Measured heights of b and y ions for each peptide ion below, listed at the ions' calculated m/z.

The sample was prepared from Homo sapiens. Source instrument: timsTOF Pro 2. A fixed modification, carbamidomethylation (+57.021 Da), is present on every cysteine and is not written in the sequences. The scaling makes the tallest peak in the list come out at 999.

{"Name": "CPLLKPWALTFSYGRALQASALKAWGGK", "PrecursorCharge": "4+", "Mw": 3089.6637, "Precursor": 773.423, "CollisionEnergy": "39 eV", "data": [[1240.166, 388, "y23^2"], [1191.640, 206, "y22^2"], [1098.600, 288, "y21^2"], [1087.583, 306, "b19^2"], [1079.607, 288, "b9"], [1063.081, 245, "y20^2"], [1052.064, 260, "b18^2"], [1006.539, 313, "y19^2"], [988.557, 245, "y10"], [966.523, 316, "b8"], [956.015, 999, "y18^2"], [917.520, 231, "y9"], [895.486, 149, "b7"], [882.481, 245, "y17^2"], [838.965, 334, "y16^2"], [830.488, 164, "y8"], [759.451, 245, "y7"], [757.434, 483, "y15^2"], [664.365, 270, "b11^2"], [646.367, 398, "y6"], [612.354, 299, "b5"], [590.831, 370, "b10^2"], [540.307, 327, "b9^2"], [518.272, 476, "y5"], [494.782, 412, "y10^2"], [484.259, 153, "b4"], [483.765, 476, "b8^2"], [447.235, 210, "y4"], [371.175, 32, "b3"]]}

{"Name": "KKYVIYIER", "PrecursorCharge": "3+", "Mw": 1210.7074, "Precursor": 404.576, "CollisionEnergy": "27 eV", "data": [[795.476, 419, "b6"], [693.393, 999, "y5"], [632.413, 647, "b5"], [580.309, 571, "y4"], [519.329, 647, "b4"], [420.261, 856, "b3"], [417.246, 723, "y3"], [304.162, 790, "y2"]]}

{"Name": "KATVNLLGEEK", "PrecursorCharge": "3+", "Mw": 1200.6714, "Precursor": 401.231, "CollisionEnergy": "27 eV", "data": [[688.388, 224, "y6"], [627.382, 303, "b6"], [575.304, 37, "y5"], [514.298, 303, "b5"], [462.219, 999, "y4"], [400.255, 477, "b4"], [301.187, 386, "b3"]]}

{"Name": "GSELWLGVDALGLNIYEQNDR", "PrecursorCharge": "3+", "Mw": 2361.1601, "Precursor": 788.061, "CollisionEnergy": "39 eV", "data": [[1425.737, 154, "b14"], [1334.670, 530, "y11"], [1221.586, 208, "y10"], [1198.610, 255, "b12"], [1141.589, 570, "b11"], [1051.480, 201, "y8"], [1045.039, 751, "y18^2"], [1028.505, 563, "b10"], [988.497, 697, "y17^2"], [937.437, 80, "y7"], [895.458, 389, "y16^2"], [842.441, 375, "b8"], [824.353, 597, "y6"], [743.372, 738, "b7"], [686.351, 309, "b6"], [667.839, 557, "y11^2"], [661.290, 496, "y5"], [582.786, 275, "y9^2"], [573.267, 550, "b5"], [532.247, 623, "y4"], [469.222, 999, "y7^2"], [412.680, 60, "y6^2"], [404.189, 275, "y3"], [387.187, 670, "b4"]]}

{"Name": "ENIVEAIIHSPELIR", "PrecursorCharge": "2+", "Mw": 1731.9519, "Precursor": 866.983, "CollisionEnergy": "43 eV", "data": [[1376.790, 137, "y12"], [1332.679, 116, "b12"], [1277.721, 349, "y11"], [1203.637, 375, "b11"], [1148.679, 365, "y10"], [1106.584, 201, "b10"], [1077.641, 602, "y9"], [1019.552, 999, "b9"], [964.557, 988, "y8"], [882.493, 285, "b8"], [851.473, 798, "y7"], [769.409, 550, "b7"], [714.414, 671, "y6"], [656.325, 751, "b6"], [627.382, 719, "y5"], [585.288, 338, "b5"], [456.245, 428, "b4"], [401.287, 544, "y3"], [357.177, 418, "b3"], [288.203, 375, "y2"], [244.093, 116, "b2"]]}

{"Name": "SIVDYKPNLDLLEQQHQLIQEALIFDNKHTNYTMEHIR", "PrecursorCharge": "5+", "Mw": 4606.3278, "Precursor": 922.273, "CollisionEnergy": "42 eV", "data": [[1554.278, 78, "y25^2"], [1371.752, 192, "b12"], [1345.213, 285, "b23^2"], [1293.660, 255, "y21^2"], [1288.671, 292, "b22^2"], [1258.668, 370, "b11"], [1253.153, 252, "b21^2"], [1237.118, 248, "y20^2"], [1188.632, 244, "b20^2"], [1180.576, 222, "y19^2"], [1164.547, 170, "y9"], [1145.584, 348, "b10"], [1124.602, 385, "b19^2"], [1116.547, 192, "y18^2"], [1068.060, 588, "b18^2"], [1063.499, 174, "y8"], [1052.026, 270, "y17^2"], [1016.507, 544, "y16^2"], [959.965, 351, "y15^2"], [949.456, 326, "y7"], [947.489, 81, "b16^2"], [917.473, 211, "b8"], [903.423, 999, "y14^2"], [829.889, 348, "y13^2"], [786.393, 166, "y6"], [772.375, 263, "y12^2"], [750.901, 374, "b13^2"], [706.377, 259, "b6"], [686.380, 104, "b12^2"], [685.345, 237, "y5"], [651.306, 185, "y10^2"], [582.777, 233, "y9^2"], [578.282, 248, "b5"], [554.305, 303, "y4"], [532.253, 78, "y8^2"], [515.782, 377, "b9^2"], [425.262, 266, "y3"], [415.219, 333, "b4"], [288.203, 237, "y2"], [201.123, 403, "b2"]]}